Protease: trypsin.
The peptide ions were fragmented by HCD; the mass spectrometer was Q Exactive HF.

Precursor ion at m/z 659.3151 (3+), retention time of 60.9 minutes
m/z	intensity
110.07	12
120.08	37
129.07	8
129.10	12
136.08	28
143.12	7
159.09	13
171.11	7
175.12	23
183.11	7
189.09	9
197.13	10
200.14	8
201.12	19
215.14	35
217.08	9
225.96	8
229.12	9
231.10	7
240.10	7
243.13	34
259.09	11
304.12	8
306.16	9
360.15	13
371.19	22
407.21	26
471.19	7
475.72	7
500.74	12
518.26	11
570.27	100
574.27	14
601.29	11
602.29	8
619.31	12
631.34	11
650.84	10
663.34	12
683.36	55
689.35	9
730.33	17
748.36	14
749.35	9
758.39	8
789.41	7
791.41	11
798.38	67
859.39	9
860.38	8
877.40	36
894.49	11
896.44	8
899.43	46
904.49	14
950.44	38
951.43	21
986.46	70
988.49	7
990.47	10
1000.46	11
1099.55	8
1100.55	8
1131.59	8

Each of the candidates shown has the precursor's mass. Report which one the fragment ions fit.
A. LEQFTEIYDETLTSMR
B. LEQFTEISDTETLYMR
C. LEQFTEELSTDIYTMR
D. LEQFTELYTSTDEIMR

C - LEQFTEELSTDIYTMR.

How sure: 0.99
Peak identities:
F immonium	120.08
Y immonium	136.08
y1	175.12
int(LS-H2O)	183.11
int(ST)	189.09
int(LS)	201.12
a2	215.14
int(TD)	217.08
int(DI)	229.12
int(TE)	231.10
b2	243.13
int(EE)	259.09
int(STD)	304.12
y2	306.16
b3	371.19
y3	407.21
b4	518.26
y4	570.27
b5-H2O	601.29
b5-NH3	602.29
b5	619.31
y5	683.36
b6-H2O	730.33
b6	748.36
y6	798.38
b7-H2O	859.39
b7-NH3	860.38
b7	877.40
y7	899.43
y8	986.46
b8	990.47
y9	1099.55
y9 M+1	1100.55